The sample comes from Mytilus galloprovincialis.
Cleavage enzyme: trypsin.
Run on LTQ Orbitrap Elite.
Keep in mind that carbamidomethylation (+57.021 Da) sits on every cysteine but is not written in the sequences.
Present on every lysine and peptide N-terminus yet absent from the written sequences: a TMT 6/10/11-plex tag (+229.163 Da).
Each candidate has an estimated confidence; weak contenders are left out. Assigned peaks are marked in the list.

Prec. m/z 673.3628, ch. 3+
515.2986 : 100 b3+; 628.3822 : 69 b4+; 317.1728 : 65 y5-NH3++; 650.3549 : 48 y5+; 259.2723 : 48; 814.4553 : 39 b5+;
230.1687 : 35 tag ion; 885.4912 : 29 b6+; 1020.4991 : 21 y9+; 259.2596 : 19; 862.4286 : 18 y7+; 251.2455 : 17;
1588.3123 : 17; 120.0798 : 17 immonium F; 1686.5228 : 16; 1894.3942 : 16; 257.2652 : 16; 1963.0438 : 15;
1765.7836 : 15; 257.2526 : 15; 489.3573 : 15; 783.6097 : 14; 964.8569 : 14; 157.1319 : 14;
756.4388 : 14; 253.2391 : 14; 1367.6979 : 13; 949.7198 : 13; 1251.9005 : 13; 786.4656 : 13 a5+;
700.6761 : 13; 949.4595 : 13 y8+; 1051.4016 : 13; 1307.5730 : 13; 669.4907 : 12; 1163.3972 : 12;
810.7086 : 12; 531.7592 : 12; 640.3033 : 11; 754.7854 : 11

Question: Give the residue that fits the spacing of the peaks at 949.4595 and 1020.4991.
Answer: The two peaks differ by 71.0396; this matches alanine (A), residue mass 71.0371.

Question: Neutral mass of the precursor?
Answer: 2017.067 Da; that is (m/z − 1.00728) times 3.

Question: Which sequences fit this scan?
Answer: VADLWAIASPDFQISR
Probability: 99%

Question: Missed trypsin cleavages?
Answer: Missed cleavages: none.

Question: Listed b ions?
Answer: b3, b4, b5 and b6.